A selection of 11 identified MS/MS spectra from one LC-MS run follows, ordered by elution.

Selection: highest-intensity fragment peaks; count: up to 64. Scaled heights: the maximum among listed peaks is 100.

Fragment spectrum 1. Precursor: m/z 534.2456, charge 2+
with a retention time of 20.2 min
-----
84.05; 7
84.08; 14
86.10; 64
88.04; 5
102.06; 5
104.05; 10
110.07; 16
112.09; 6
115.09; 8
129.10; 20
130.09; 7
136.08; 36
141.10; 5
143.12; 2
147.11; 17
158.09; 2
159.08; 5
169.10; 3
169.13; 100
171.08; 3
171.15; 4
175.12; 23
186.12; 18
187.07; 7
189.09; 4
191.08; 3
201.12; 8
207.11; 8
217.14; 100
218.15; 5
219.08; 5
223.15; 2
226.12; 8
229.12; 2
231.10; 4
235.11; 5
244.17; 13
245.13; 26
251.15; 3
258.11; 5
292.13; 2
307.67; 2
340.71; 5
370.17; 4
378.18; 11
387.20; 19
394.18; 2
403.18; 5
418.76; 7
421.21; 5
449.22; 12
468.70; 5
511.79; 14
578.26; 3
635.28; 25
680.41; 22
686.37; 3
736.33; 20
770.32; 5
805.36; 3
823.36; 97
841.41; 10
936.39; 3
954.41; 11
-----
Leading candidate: LMSTGEAC[Carbamidomethyl]AK
Confidence: 99%
Modified residues: carbamidomethylation on C8; Chemical formula: C42H74N12O16S2; Measured neutral mass: 1066.477 Da; Residues the ladder does not order: none
What each peak is:
* 217.14 = a2
* 823.36 = y8
* 86.10 = immonium L/I
* 245.13 = b2
* 635.28 = y6
* 736.33 = y7
* 129.10 = y1-18
* 147.11 = y1
* 84.08 = immonium K-17
* 449.22 = y4
* 378.18 = y3
* 954.41 = y9
* 104.05 = immonium M
* 201.12 = y2-17
* 187.07 = int. GE
* 84.05 = immonium E-18
* 130.09 = y1-17
* 219.08 = int. MS
* 218.15 = y2
* 468.70 = y9-18(2+)
* 258.11 = int. GEA
* 403.18 = y8-18(2+)
* 102.06 = immonium E
* 159.08 = int. TG
* 189.09 = int. ST
* 805.36 = y8-18
* 171.08 = int. ST-18
* 191.08 = int. MS-28
* 578.26 = y5
* 936.39 = y9-18

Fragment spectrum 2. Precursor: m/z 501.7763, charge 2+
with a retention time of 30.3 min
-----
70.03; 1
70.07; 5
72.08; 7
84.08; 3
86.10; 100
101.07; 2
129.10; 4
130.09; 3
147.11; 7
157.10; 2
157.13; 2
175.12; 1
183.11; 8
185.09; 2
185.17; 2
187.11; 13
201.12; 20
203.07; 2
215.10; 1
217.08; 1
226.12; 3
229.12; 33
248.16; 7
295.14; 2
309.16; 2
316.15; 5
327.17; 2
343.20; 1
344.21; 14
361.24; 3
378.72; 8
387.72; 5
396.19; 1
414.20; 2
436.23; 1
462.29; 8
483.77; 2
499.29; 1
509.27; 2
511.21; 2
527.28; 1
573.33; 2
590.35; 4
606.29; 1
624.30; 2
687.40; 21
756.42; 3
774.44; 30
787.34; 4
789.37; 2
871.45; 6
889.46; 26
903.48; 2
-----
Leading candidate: IDSPQTLTK
Confidence: 99%
Modified residues: none; Chemical formula: C43H75N11O16; Measured neutral mass: 1001.538 Da; Residues the ladder does not order: none
What each peak is:
* 86.10 = immonium L/I
* 229.12 = b2
* 774.44 = y7
* 889.46 = y8
* 687.40 = y6
* 201.12 = a2
* 344.21 = y6(2+)
* 378.72 = y7-18(2+)
* 462.29 = y4
* 147.11 = y1
* 248.16 = y2
* 871.45 = y8-18
* 387.72 = y7(2+)
* 70.07 = immonium P
* 316.15 = b3
* 129.10 = y1-18
* 590.35 = y5
* 756.42 = y7-18
* 361.24 = y3
* 226.12 = int. PQ
* 130.09 = y1-17
* 84.08 = immonium K-17
* 157.10 = int. SP-28
* 624.30 = b6-18
* 327.17 = int. PQT
* 203.07 = int. DS
* 185.09 = int. SP
* 414.20 = int. SPQT
* 573.33 = y5-17
* 101.07 = immonium Q
* 309.16 = int. PQT-18
* 436.23 = y8-18(2+)
* 343.20 = int. QTL

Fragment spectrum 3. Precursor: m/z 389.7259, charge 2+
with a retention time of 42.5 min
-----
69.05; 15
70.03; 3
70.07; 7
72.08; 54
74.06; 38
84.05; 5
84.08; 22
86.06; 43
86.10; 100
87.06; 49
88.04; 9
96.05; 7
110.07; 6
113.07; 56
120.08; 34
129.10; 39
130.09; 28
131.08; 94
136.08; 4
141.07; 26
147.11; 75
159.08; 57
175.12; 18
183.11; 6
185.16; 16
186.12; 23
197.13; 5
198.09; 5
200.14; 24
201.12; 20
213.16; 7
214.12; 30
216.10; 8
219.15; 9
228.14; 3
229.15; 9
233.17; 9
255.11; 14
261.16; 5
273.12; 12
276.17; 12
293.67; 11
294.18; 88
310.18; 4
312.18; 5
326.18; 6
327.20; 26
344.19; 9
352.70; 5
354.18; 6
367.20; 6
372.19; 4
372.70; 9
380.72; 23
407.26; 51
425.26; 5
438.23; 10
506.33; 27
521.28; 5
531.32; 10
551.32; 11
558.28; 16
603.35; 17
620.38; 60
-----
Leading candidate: GTNVLFK
Confidence: 99%
Modified residues: none; Chemical formula: C36H59N9O10; Measured neutral mass: 777.437 Da; Residues the ladder does not order: G1-T2
What each peak is:
* 86.10 = immonium L/I
* 131.08 = a2
* 294.18 = y2
* 147.11 = y1
* 620.38 = y5
* 159.08 = b2
* 72.08 = immonium V
* 407.26 = y3
* 87.06 = immonium N
* 129.10 = y1-18
* 74.06 = immonium T
* 120.08 = immonium F
* 214.12 = int. NV
* 130.09 = y1-17
* 506.33 = y4
* 327.20 = int. NVL
* 141.07 = b2-18
* 380.72 = p-18(2+)
* 186.12 = int. NV-28
* 84.08 = immonium K-17
* 603.35 = y5-17
* 185.16 = int. VL-28
* 255.11 = b3-18
* 273.12 = b3
* 276.17 = y2-18
* 233.17 = int. LF-28
* 344.19 = a4
* 216.10 = int. TN
* 213.16 = int. VL
* 354.18 = b4-18
* 261.16 = int. LF
* 198.09 = int. TN-18
* 352.70 = y6-17(2+)
* 372.19 = b4

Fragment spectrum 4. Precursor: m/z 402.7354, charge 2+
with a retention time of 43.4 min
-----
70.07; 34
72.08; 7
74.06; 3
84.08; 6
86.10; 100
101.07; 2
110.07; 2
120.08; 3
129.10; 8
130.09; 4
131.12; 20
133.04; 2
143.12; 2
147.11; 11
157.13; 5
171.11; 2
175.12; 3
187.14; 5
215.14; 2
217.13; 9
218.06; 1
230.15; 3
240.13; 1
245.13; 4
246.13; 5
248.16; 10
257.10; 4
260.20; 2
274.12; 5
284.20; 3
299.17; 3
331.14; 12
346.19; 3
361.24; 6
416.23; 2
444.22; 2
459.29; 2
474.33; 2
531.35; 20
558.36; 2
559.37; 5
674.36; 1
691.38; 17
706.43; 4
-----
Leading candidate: LC[Carbamidomethyl]GLLTK
Confidence: 99%
Modified residues: carbamidomethylation on C2; Chemical formula: C35H65N9O10S; Measured neutral mass: 803.456 Da; Residues the ladder does not order: none
What each peak is:
* 86.10 = immonium L/I
* 531.35 = y5
* 691.38 = y6
* 331.14 = b3
* 147.11 = y1
* 248.16 = y2
* 129.10 = y1-18
* 84.08 = immonium K-17
* 361.24 = y3
* 274.12 = b2
* 187.14 = int. LT-28
* 246.13 = a2
* 130.09 = y1-17
* 346.19 = y6(2+)
* 74.06 = immonium T
* 284.20 = int. GLL
* 230.15 = y2-18
* 133.04 = immonium C(cam)
* 444.22 = b4
* 215.14 = int. LT
* 171.11 = int. GL
* 416.23 = a4
* 143.12 = int. GL-28
* 474.33 = y4
* 218.06 = int. C[Carbamidomethyl]G
* 674.36 = y6-17

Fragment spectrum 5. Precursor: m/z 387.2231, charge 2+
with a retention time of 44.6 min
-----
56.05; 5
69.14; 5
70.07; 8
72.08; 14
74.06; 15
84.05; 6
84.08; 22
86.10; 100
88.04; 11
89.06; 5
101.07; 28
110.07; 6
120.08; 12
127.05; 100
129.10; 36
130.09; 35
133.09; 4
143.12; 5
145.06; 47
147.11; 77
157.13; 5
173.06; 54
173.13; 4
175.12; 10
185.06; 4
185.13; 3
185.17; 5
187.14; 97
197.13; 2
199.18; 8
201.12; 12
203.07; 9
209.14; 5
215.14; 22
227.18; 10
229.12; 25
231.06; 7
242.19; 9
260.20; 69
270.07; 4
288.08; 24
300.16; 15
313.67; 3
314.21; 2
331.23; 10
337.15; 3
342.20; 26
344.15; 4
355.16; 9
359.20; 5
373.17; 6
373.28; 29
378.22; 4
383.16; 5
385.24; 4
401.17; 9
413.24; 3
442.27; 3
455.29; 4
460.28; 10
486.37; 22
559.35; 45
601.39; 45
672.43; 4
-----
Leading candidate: GDDLILK
Confidence: 99%
Modified residues: none; Chemical formula: C34H60N8O12; Measured neutral mass: 772.432 Da; Residues the ladder does not order: G1-D2
What each peak is:
* 86.10 = immonium L/I
* 147.11 = y1
* 260.20 = y2
* 173.06 = b2
* 145.06 = a2
* 601.39 = y5
* 129.10 = y1-18
* 130.09 = y1-17
* 373.28 = y3
* 342.20 = int. DLI
* 229.12 = int. DL
* 288.08 = b3
* 486.37 = y4
* 84.08 = immonium K-17
* 201.12 = int. DL-28
* 88.04 = immonium D
* 227.18 = int. LI
* 242.19 = y2-18
* 203.07 = int. DD-28
* 401.17 = b4
* 199.18 = int. LI-28
* 231.06 = int. DD
* 373.17 = a4
* 383.16 = b4-18
* 270.07 = b3-18
* 455.29 = int. DLIL
* 344.15 = int. DDL
* 378.22 = p-18(2+)
Further peaks fit a co-eluting peptide: TLVEALK, charge 2, m/z 387.24; its peaks: b2 215.14, b3 314.21, y3 331.23, y4 460.28, y5 559.35, y6 672.43

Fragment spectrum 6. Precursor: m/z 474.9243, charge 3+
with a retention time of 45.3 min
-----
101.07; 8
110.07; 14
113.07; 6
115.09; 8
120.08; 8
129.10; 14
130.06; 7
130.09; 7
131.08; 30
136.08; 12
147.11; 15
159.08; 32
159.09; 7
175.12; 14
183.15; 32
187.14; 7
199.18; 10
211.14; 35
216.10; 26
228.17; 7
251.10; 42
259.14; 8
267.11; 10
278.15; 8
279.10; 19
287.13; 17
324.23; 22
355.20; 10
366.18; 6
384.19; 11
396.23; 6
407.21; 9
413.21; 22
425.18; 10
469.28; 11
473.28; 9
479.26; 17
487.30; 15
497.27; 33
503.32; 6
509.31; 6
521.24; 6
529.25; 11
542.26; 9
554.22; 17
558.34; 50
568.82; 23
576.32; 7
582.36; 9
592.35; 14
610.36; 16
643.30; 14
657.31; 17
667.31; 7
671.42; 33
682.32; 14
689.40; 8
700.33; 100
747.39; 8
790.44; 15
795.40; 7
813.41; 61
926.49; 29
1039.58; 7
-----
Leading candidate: TGGAPLLIGTEHEK
Confidence: 99%
Modified residues: none; Chemical formula: C62H103N17O21; Measured neutral mass: 1421.751 Da; Residues the ladder does not order: T1-G2, H12-E13
What each peak is:
* 700.33 = y6
* 813.41 = y7
* 211.14 = int. PL
* 497.27 = b6
* 159.08 = b2
* 183.15 = int. PL-28
* 131.08 = a2
* 926.49 = y8
* 216.10 = b3
* 568.82 = y10(2+)
* 324.23 = int. PLL
* 413.21 = y3
* 287.13 = b4
* 479.26 = b6-18
* 610.36 = b7
* 147.11 = y1
* 110.07 = immonium H
* 129.10 = y1-18
* 592.35 = b7-18
* 643.30 = y5
* 682.32 = y6-18
* 384.19 = b5
* 469.28 = a6
* 267.11 = int. EH
* 425.18 = int. GTEH
* 407.21 = y7(2+)
* 582.36 = a7
* 542.26 = y4
* 259.14 = a4
* 795.40 = y7-18
* 1039.58 = y9
* 130.09 = y1-17
* 366.18 = b5-18

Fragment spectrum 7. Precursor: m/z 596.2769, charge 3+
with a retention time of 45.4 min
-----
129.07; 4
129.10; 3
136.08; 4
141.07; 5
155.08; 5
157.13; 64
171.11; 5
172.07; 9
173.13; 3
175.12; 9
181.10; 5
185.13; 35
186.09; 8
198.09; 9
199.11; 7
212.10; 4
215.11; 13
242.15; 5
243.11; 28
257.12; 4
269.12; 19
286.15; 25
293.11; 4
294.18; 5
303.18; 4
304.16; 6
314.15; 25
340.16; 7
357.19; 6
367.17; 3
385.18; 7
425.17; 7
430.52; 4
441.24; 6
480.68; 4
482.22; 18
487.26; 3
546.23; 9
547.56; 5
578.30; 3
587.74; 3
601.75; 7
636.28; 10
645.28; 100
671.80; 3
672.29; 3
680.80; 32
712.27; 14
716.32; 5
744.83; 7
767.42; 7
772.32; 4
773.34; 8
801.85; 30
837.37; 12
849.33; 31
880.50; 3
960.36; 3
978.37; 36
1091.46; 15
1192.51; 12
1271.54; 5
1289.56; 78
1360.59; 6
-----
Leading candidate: LAGGGAAPTIEHDDFC[Carbamidomethyl]R
Confidence: 99%
Modified residues: carbamidomethylation on C16; Chemical formula: C75H115N23O26S; Measured neutral mass: 1785.809 Da; Residues the ladder does not order: F15-C16
What each peak is:
* 645.28 = y10(2+)
* 1289.56 = y10
* 157.13 = a2
* 978.37 = y7
* 185.13 = b2
* 680.80 = y11(2+)
* 849.33 = y6
* 801.85 = y15(2+)
* 243.11 = int. AGGG
* 482.22 = y3
* 1091.46 = y8
* 712.27 = y5
* 837.37 = y16(2+)
* 1192.51 = y9
* 636.28 = y10-18(2+)
* 175.12 = y1
* 546.23 = y8(2+)
* 172.07 = int. GGG
* 186.09 = int. AGG
* 773.34 = y14(2+)
* 199.11 = int. PT
* 425.17 = y6(2+)
* 744.83 = y13(2+)
* 1360.59 = y11
* 441.24 = int. PTIE
* 716.32 = y12(2+)
* 1271.54 = y10-18
* 242.15 = b3
* 171.11 = int. PT-28
* 181.10 = int. PT-18
* 129.07 = int. AG
* 257.12 = int. GGAA
* 480.68 = y7-18(2+)
* 672.29 = y11-17(2+)
* 671.80 = y11-18(2+)
* 960.36 = y7-18
* 578.30 = int. PTIEH

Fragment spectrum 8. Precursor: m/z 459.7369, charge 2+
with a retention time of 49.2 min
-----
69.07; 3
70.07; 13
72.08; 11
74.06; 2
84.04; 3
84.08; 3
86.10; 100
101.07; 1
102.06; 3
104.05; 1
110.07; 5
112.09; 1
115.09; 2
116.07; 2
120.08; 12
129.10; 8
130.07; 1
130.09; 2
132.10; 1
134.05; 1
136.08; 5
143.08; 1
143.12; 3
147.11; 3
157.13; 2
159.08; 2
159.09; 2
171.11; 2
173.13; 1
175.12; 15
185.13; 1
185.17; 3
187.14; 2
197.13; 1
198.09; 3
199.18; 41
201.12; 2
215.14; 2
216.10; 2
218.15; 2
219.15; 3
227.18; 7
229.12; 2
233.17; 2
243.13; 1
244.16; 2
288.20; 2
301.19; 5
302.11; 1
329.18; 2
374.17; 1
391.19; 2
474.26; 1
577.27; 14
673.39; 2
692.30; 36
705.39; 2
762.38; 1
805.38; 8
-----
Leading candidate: IIDWTDR
Confidence: 98%
Modified residues: none; Chemical formula: C41H63N11O13; Measured neutral mass: 917.459 Da; Residues the ladder does not order: T5-D6
What each peak is:
* 86.10 = immonium L/I
* 199.18 = a2
* 692.30 = y5
* 175.12 = y1
* 577.27 = y4
* 805.38 = y6
* 227.18 = b2
* 391.19 = y3
* 159.09 = immonium W
* 201.12 = int. ID-28
* 229.12 = int. ID
* 74.06 = immonium T
* 302.11 = int. DW
* 374.17 = y3-17
* 112.09 = immonium R-17

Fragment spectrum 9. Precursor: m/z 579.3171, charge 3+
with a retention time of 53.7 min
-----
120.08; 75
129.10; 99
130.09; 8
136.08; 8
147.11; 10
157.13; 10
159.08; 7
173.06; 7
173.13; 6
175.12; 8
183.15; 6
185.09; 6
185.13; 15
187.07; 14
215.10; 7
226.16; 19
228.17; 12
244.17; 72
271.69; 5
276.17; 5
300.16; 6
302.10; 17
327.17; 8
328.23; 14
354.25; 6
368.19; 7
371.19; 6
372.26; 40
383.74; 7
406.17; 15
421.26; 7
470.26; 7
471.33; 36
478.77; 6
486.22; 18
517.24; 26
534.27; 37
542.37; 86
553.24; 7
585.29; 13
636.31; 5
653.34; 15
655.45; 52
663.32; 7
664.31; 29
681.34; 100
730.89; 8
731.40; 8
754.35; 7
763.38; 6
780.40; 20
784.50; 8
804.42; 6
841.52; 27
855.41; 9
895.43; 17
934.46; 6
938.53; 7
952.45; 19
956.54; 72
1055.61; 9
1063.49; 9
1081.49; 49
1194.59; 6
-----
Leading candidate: KFSGNFVDGELAVKPK
Confidence: 99%
Modified residues: none; Chemical formula: C80H126N20O23; Measured neutral mass: 1734.929 Da; Residues the ladder does not order: S3-N5
What each peak is:
* 681.34 = b6
* 129.10 = y1-18
* 542.37 = y5
* 120.08 = immonium F
* 244.17 = y2
* 956.54 = y9
* 655.45 = y6
* 1081.49 = b10
* 372.26 = y3
* 534.27 = b5
* 471.33 = y4
* 664.31 = b6-17
* 841.52 = y8
* 517.24 = b5-17
* 780.40 = b7
* 226.16 = y2-18
* 952.45 = b9
* 895.43 = b8
* 302.10 = int. DGE
* 185.13 = int. LA
* 406.17 = int. FSGN
* 653.34 = a6
* 187.07 = int. GE
* 328.23 = y6(2+)
* 228.17 = int. VK
* 147.11 = y1
* 157.13 = int. LA-28
* 1055.61 = y10
* 1063.49 = b10-18
* 730.89 = y14(2+)
* 784.50 = y7
* 130.09 = y1-17
* 938.53 = y9-18
* 215.10 = int. VD
* 383.74 = y7-18(2+)
* 173.06 = int. DG
* 470.26 = y9-17(2+)
* 421.26 = y8(2+)
* 159.08 = int. GE-28
* 663.32 = b6-18
* 371.19 = int. GELA
* 804.42 = y15(2+)
* 300.16 = int. GEL
* 478.77 = y9(2+)
* 763.38 = b7-17
* 354.25 = y3-18
* 1194.59 = b11
* 276.17 = b2
* 271.69 = y5(2+)

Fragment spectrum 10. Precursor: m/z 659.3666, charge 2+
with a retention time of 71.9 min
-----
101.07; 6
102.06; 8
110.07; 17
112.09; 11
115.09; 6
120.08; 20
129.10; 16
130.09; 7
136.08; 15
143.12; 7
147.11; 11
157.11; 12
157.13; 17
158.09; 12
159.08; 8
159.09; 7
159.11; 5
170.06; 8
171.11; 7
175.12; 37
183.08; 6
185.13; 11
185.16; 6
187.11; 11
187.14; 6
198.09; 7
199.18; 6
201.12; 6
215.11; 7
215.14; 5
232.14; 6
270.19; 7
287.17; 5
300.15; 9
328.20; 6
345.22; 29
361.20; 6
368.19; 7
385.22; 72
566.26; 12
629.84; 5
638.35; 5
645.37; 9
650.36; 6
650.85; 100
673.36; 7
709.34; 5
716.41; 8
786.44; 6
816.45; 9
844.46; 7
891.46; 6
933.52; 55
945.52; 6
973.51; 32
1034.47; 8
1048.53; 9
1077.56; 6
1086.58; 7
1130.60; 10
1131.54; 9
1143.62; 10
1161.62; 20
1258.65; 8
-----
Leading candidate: RLDFLAQELGR
Confidence: 99%
Modified residues: none; Chemical formula: C58H96N18O17; Measured neutral mass: 1316.719 Da; Residues the ladder does not order: none
What each peak is:
* 650.85 = p-17(2+)
* 385.22 = b3
* 933.52 = y8
* 175.12 = y1
* 973.51 = b8
* 345.22 = y3
* 1161.62 = y10
* 120.08 = immonium F
* 157.13 = int. LA-28
* 157.11 = y1-18
* 158.09 = y1-17
* 185.13 = int. LA
* 112.09 = immonium R-17
* 1143.62 = b10
* 645.37 = b5
* 300.15 = int. ELG
* 1048.53 = y9
* 716.41 = b6
* 102.06 = immonium E
* 215.11 = y2-17
* 1086.58 = b9
* 171.11 = int. LG
* 673.36 = y6
* 143.12 = int. LG-28
* 368.19 = b3-17
* 270.19 = b2
* 844.46 = b7
* 650.36 = p-18(2+)
* 328.20 = y3-17
* 232.14 = y2
* 786.44 = y7
* 945.52 = a8
* 101.07 = immonium Q

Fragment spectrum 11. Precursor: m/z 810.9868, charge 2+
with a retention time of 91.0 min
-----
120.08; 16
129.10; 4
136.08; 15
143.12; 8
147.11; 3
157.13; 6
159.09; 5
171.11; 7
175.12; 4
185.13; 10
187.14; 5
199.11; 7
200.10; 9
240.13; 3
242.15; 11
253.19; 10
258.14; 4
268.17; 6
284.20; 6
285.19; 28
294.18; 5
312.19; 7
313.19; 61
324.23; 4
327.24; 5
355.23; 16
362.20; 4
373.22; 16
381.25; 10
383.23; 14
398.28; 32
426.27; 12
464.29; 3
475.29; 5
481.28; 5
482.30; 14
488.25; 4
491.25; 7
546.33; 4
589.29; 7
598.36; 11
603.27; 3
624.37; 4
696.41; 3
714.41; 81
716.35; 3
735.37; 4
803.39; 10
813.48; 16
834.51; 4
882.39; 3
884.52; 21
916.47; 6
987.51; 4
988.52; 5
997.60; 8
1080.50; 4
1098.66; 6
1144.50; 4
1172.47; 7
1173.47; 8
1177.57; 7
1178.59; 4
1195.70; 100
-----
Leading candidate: IAAGLPTLAVPAALQSK
Confidence: 98%
Modified residues: none; Chemical formula: C74H129N19O21; Measured neutral mass: 1619.959 Da; Residues the ladder does not order: I1-A2, A3-G4, P11-A12, Q15-S16
What each peak is:
* 1195.70 = y12
* 714.41 = y7
* 313.19 = b4
* 398.28 = a5
* 285.19 = a4
* 884.52 = y9
* 813.48 = y8
* 383.23 = int. PTLA
* 482.30 = int. PTLAV
* 426.27 = b5
* 242.15 = int. LQ
* 598.36 = y12(2+)
* 185.13 = b2
* 381.25 = int. LAVP
* 200.10 = int. AAG
* 997.60 = y10
* 143.12 = int. GL-28
* 171.11 = int. GL
* 199.11 = int. PT
* 312.19 = int. LPT
* 1098.66 = y11
* 284.20 = int. LAV
* 268.17 = int. GLP
* 157.13 = a2
* 294.18 = int. LPT-18
* 475.29 = y4
* 481.28 = int. PAALQ
* 129.10 = y1-18
* 546.33 = y5
* 624.37 = b7
* 362.20 = y3
* 147.11 = y1
* 240.13 = int. PAA
* 696.41 = y7-18

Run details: The sample originates from Methylocystis hydrogenophila. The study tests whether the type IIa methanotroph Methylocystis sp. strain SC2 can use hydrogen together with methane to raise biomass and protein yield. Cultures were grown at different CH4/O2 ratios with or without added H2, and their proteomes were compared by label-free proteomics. Recorded for this sample: strain: SC2; material: cells. The proteins were cleaved with trypsin. Instrument of acquisition: Q Exactive.